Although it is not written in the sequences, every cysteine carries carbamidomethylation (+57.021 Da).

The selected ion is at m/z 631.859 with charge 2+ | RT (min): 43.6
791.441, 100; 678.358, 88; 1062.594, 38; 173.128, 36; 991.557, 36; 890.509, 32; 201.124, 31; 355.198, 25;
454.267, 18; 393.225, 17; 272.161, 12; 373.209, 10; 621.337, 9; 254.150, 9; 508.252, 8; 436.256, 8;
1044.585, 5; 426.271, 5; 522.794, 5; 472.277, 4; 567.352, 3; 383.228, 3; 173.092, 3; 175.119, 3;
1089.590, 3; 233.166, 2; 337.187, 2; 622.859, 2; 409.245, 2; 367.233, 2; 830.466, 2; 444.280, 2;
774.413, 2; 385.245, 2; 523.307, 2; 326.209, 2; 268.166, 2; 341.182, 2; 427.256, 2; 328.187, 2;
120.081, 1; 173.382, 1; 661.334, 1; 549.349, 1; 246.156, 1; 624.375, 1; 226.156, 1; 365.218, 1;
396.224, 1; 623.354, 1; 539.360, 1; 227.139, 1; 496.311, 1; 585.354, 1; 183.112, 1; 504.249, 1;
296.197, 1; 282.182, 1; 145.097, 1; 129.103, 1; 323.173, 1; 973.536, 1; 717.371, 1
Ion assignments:
120.081 → imm. F
145.097 → internal AT-CO
173.092 → internal AT
173.128 → a2
175.119 → y1
183.112 → b2-H2O
201.124 → b2
246.156 → y2
254.150 → b3-H2O
272.161 → b3
355.198 → b4-H2O
373.209 → b4
385.245 → internal LATV
393.225 → y3
396.224 → y7^2
444.280 → a5
454.267 → b5-H2O
472.277 → b5
508.252 → y4
522.794 → y10-H2O^2
567.352 → b6-H2O
621.337 → y5
622.859 → parent-H2O^2
624.375 → b7-H2O
661.334 → y6-NH3
678.358 → y6
774.413 → y7-NH3
791.441 → y7
890.509 → y8
991.557 → y9
1044.585 → y10-H2O
1062.594 → y10
Peptide call: SLATVLGLDFAR (prob. 99%)
Elemental formula: C57H95N15O17
Intensity explained: 90%
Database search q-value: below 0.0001
Source protein: ATPase family associated with various cellular activities (AAA) (FEAC_03280, A0A0D8FXS8)
Protein positions: 59-70

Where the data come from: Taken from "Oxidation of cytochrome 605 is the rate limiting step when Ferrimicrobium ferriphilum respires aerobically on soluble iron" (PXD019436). The sample was prepared from Ferrimicrobium acidiphilum DSM 19497. Experimental condition: strain: DSM 19497; material: cells. Proteins were proteolysed with trypsin. The instrument in this experiment was Orbitrap Fusion; ions were fragmented by HCD.